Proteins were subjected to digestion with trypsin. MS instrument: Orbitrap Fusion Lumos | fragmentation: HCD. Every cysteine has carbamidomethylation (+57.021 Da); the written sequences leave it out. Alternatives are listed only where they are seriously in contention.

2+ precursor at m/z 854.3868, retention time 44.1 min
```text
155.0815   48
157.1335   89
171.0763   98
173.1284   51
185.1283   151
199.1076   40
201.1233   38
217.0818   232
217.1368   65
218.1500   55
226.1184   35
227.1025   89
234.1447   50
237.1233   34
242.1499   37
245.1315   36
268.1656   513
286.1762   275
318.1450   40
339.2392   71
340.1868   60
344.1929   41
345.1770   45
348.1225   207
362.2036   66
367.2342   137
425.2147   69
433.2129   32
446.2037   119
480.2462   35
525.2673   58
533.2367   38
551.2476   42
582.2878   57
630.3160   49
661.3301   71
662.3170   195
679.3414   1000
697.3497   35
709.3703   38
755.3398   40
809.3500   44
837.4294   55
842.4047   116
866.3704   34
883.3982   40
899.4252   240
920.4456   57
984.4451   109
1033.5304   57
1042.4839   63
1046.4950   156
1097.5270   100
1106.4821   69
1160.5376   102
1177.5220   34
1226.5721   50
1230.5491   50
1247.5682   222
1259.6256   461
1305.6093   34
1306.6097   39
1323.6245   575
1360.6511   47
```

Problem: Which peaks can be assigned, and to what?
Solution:
| m/z | ion |
|---|---|
| 234.1447 | y2 |
| 362.2036 | y3 |
| 525.2673 | y4 |
| 582.2878 | y5 |
| 679.3414 | y6 |
| 842.4047 | y7 |
| 899.4252 | y8 |
| 1046.4950 | y9 |
| 1160.5376 | y10 |
| 1247.5682 | y11 |
| 1360.6511 | y12 |
| 217.0818 | b2 |
| 348.1225 | b3 |
| 809.3500 | b7 |
| 866.3704 | b8 |
| 344.1929 | y3-H2O |
| 345.1770 | y3-NH3 |
| 661.3301 | y6-H2O |
| 662.3170 | y6-NH3 |
| 1230.5491 | y11-NH3 |
| 155.0815 | int(PG) |
| 173.1284 | int(LS-CO) |
| 201.1233 | int(LS) |
| 217.1368 | int(ML-CO) |
| 245.1315 | int(ML) |
| 318.1450 | int(GYP) |
| 446.2037 | int(MLSN) |
| 533.2367 | int(PGYQS) |

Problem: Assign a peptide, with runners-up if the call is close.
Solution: TDMLSNFGYPGYQSK (very strong)

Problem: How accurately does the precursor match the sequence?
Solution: Referenced to the computed m/z of 854.3878, the error is -1.2 ppm.

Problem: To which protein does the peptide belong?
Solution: Metalloproteinase inhibitor 3 (TIMP3, P35625), residues 166 to 180.